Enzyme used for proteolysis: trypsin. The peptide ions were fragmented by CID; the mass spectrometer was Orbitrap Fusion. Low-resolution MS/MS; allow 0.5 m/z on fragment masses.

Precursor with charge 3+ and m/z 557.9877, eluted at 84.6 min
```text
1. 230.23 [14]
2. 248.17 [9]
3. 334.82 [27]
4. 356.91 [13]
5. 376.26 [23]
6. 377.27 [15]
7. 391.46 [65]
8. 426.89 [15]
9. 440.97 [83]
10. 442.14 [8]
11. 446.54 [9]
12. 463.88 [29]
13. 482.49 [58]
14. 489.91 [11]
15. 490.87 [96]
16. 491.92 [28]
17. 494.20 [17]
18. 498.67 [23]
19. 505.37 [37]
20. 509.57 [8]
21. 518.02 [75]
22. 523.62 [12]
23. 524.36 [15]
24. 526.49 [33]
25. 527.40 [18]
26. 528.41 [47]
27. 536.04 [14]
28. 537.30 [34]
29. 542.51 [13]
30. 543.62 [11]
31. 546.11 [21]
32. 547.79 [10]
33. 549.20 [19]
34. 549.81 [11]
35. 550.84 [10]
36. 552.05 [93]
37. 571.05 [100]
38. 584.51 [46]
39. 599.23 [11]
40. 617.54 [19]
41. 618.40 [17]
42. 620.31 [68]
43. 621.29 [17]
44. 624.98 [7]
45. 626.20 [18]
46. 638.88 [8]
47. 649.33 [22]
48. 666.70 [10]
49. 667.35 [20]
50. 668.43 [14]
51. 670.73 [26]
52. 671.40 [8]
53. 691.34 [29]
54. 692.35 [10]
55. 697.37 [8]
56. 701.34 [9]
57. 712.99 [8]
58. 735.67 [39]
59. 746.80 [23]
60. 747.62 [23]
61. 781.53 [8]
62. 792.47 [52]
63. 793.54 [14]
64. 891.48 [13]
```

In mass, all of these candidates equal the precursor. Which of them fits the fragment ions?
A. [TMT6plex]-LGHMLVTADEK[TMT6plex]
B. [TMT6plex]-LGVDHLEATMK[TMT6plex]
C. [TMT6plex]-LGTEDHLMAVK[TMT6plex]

[TMT6plex]-LGHMLVTADEK[TMT6plex], listed as A.

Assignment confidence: almost certain
Fragment matches: 334.82 b4^2 | 376.26 y1 | 391.46 b5^2 | 440.97 b6^2 | 446.54 y6^2 | 482.49 b7-18^2 | 505.37 y2 | 518.02 b8-18^2 | 537.30 b3 | 552.05 p-18^3 | 584.51 b9^2 | 620.31 y3 | 621.29 y3+i | 649.33 b10^2 | 691.34 y4 | 692.35 y4+i | 781.53 b5 | 792.47 y5 | 793.54 y5+i | 891.48 y6